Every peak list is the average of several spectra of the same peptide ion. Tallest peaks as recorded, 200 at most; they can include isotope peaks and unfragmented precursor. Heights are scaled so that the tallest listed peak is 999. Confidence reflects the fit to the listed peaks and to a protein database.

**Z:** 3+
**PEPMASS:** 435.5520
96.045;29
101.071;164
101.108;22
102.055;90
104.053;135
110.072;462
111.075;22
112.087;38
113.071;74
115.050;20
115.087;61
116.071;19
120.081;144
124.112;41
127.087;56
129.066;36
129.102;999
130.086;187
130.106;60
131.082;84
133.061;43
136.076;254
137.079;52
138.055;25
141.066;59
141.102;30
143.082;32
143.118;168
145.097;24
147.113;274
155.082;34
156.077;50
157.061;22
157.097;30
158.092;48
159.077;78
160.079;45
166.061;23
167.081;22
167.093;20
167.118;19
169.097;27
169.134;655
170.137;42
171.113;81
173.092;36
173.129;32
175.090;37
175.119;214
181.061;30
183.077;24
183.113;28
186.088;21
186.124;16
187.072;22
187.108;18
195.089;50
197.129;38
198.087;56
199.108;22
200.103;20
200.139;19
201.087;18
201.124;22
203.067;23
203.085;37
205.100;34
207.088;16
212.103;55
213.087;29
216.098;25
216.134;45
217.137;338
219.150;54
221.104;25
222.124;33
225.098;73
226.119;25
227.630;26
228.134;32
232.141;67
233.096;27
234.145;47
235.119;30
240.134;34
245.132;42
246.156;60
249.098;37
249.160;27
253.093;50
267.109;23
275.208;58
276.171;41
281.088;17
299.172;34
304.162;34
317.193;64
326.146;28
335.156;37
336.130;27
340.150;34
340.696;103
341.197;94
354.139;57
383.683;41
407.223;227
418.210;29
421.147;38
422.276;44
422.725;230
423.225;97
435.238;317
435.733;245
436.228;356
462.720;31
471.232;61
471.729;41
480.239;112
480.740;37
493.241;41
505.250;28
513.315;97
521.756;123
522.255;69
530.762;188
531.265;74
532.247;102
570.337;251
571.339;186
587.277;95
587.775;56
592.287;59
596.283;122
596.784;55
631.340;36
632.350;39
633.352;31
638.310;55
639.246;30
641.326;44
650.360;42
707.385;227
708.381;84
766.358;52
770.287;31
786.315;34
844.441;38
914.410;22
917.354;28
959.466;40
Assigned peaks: 101.108 -> immonium K, 104.053 -> immonium M, 110.072 -> immonium H, 111.075 -> immonium H isotope, 120.081 -> immonium F, 129.102 -> y1-H2O, 130.086 -> y1-NH3, 130.106 -> y1-H2O isotope, 147.113 -> y1, 217.137 -> a2, 245.132 -> b2, 275.208 -> y2, 336.130 -> int. TN[Deamidated]H-H2O, 354.139 -> int. TN[Deamidated]H, 422.276 -> y3, 422.725 -> y8^2+, 423.225 -> y8^2+ isotope, 480.239 -> y9^2+, 480.740 -> y9^2+ isotope, 521.756 -> y10-H2O^2+, 522.255 -> y10-H2O^2+ isotope, 530.762 -> y10^2+, 531.265 -> y10^2+ isotope, 587.277 -> y11-H2O^2+, 587.775 -> y11-H2O^2+ isotope, 596.283 -> y11^2+, 596.784 -> y11^2+ isotope, 650.360 -> y6, 707.385 -> y7, 708.381 -> y7 isotope, 844.441 -> y8, 959.466 -> y9
Peptide: LMTN[Deamidated]HGGGNFKK (99%)
Elemental formula: C56H89N17O17S
Calculated mass: 1303.6343 Da
Explained intensity: 38%
Cleavages seen: 9 of 11
Source protein: Histidine--tRNA ligase (hisS, P60906)
Residues whose order the peaks leave open: G7-N9

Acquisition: The sample under study is from Escherichia coli. Peptides were fragmented with HCD.